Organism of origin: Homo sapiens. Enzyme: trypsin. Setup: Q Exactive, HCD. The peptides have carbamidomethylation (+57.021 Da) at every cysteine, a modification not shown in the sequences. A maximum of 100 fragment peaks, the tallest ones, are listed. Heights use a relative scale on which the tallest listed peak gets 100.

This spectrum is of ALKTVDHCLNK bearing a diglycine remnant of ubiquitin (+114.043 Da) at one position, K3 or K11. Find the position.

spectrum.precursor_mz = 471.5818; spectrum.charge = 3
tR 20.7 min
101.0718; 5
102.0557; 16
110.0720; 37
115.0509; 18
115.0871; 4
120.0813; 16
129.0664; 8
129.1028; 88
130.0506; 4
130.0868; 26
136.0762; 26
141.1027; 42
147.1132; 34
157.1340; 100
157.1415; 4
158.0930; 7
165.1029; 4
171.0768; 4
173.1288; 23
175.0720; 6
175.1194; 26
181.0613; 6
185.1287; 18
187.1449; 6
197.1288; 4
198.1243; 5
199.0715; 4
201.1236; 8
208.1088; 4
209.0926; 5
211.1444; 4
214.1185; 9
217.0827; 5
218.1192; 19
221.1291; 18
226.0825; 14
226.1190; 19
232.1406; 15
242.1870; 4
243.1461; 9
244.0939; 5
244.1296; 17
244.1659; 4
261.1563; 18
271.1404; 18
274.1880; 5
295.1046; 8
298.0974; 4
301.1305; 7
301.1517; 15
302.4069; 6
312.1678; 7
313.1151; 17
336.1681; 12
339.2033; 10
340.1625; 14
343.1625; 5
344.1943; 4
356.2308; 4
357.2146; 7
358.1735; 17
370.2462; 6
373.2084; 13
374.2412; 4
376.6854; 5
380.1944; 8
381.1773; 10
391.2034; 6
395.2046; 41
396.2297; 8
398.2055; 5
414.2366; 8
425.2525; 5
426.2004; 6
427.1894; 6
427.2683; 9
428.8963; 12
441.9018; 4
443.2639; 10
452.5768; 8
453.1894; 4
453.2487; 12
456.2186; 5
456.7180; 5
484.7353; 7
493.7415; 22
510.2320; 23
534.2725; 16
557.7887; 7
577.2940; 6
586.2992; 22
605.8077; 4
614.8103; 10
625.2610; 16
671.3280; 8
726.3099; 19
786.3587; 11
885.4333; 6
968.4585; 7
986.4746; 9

The modification is placed on K3, which gives ALK(gg)TVDHCLNK. The site that agrees with y1 at 147.1132, y8²⁺ at 493.7415 and y4 at 534.2725 is K3 and not K11.

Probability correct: 99%
Fragment annotation: 157.1340 (a2), 129.1028 (y1-H2O), 110.0720 (imm(H)), 147.1132 (y1), 130.0868 (y1-NH3), 493.7415 (y8²⁺), 185.1287 (b2), 261.1563 (y2), 244.1296 (y2-NH3), 534.2725 (y4), 336.1681 (y5²⁺), 786.3587 (y6), 443.2639 (int. K(gg)TV), 614.8103 (y9²⁺), 427.2683 (b3), 243.1461 (y2-H2O), 986.4746 (y8), 671.3280 (y5), 484.7353 (y8-H2O²⁺), 968.4585 (y8-H2O), 357.2146 (y3-NH3), 885.4333 (y7), 425.2525 (int. K(gg)TV-H2O), 605.8077 (y9-H2O²⁺), 374.2412 (y3), 356.2308 (y3-H2O)